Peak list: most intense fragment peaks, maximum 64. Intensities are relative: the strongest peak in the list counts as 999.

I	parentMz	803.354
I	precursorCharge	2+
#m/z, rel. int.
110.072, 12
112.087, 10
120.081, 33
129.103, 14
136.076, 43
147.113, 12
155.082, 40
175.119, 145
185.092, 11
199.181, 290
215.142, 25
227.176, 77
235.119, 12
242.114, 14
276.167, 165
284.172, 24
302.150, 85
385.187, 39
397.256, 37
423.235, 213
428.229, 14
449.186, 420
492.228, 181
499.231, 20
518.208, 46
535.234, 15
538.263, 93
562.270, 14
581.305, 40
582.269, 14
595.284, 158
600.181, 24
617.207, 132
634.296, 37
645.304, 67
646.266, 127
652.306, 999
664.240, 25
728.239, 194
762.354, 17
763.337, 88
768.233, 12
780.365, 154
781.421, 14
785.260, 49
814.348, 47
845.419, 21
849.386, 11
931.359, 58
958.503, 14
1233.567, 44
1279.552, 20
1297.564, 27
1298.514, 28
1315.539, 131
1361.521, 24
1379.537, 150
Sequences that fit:
#1 IIPGFM(ox)C(triox)QGGDFTR (more likely than not, 65%)
#2 IIP(ox)GFMC(triox)QGGDFTR (less likely, 25%)
The peaks do not settle the modification site.
Matched peaks, taking the likeliest candidate:
112.087	imm(R-NH3)
120.081	imm(F)
155.082	internal PG
175.119	y1
199.181	a2
227.176	b2
276.167	y2
302.150	internal PGF
423.235	y3
449.186	internal PGFM(ox)
538.263	y4
595.284	y5
600.181	internal PGFM(ox)C(triox)
634.296	y6-H2O
652.306	y6
728.239	internal PGFM(ox)C(triox)Q
762.354	y7-H2O
763.337	y7-NH3
780.365	y7
931.359	y8
1315.539	y12-CH4SO
1361.521	y12-H2O
1379.537	y12

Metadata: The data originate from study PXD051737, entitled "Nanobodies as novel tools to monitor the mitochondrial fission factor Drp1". Source species: Homo sapiens. The sample: strain: HEK293; material: cell lysate pull-down (bound fraction); extract: nanotrap immunoprecipitation. Digested with trypsin. Data acquired on Q Exactive HF. The software merged each recognised isotope cluster into one peak at charge 1.